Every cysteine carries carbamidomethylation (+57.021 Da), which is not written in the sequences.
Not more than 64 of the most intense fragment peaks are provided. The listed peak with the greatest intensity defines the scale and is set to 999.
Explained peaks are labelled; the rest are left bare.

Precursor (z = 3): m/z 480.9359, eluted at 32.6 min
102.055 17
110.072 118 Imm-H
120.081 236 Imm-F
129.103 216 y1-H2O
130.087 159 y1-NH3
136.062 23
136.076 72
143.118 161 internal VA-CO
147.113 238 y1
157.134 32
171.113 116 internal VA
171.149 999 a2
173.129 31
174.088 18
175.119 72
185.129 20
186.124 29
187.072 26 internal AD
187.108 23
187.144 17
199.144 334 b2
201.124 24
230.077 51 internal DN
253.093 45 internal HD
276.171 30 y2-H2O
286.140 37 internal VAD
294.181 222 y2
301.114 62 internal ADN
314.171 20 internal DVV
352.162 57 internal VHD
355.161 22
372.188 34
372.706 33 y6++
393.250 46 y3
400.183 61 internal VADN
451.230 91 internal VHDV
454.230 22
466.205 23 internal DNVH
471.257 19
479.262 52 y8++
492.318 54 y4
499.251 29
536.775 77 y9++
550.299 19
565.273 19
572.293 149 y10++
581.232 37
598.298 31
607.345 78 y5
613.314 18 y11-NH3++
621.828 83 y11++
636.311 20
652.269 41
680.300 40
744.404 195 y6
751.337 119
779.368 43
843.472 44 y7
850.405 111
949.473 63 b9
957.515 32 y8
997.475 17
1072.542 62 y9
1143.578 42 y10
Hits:
#1 VVVADNVHDVVFK | 99%
Modified residues: none
Formula: C66H105N17O19
Calculated mass: 1439.7773 Da
Error: +6.0 ppm
Share of listed intensity explained: 81%
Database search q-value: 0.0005

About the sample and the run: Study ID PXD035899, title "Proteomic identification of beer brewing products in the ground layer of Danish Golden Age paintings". Palaeoproteomic analysis of the ground layer of canvas paintings from the Danish Golden Age, to identify the protein-based materials used. Samples from ten paintings were digested and measured by LC-MS/MS alongside laboratory blanks, and the data were also processed with a metabolomics workflow. Conditions of this sample: material: painting ground layer (canvas). Digestion protease: trypsin. Setup: Q Exactive HF, HCD.